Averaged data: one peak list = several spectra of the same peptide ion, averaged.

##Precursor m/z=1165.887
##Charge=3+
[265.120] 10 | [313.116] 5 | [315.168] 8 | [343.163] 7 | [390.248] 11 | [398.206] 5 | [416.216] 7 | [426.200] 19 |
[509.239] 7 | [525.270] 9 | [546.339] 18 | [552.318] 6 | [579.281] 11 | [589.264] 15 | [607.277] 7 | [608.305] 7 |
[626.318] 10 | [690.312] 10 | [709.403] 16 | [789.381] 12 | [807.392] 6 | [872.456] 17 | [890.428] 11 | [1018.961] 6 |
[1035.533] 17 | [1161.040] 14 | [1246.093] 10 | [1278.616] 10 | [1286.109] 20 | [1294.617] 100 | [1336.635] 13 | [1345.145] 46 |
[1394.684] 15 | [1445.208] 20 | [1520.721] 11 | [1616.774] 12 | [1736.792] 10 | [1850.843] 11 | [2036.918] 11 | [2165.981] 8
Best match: YTN[Deamidated]GGLTVTPGIGVQWNSENQNEYYYGVSRK
Probability: 99%
Runners-up: nothing close
Protein: MltA-interacting protein (mipA, P0A908)
Assigned peaks:
390.248,y3
546.339,y5
709.403,y6
1035.533,y8
1278.616,y10
1520.721,y12
1736.792,y14
1850.843,y15
2036.918,y16
1018.961,y16++
1161.040,y19++
1246.093,y21++
1294.617,y22++
1345.145,y23++
1394.684,y24++
1445.208,y25++
265.120,b2
607.277,b6
807.392,b8
1286.109,y22-NH3++
1336.635,y23-NH3++
589.264,b6-H2O
690.312,b7-H2O
789.381,b8-H2O
890.428,b9-H2O
579.281,a6
343.163,int N[Deamidated]GGL
552.318,int PGIGVQ

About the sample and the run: The sample was obtained from Escherichia coli. Fragmentation technique: HCD.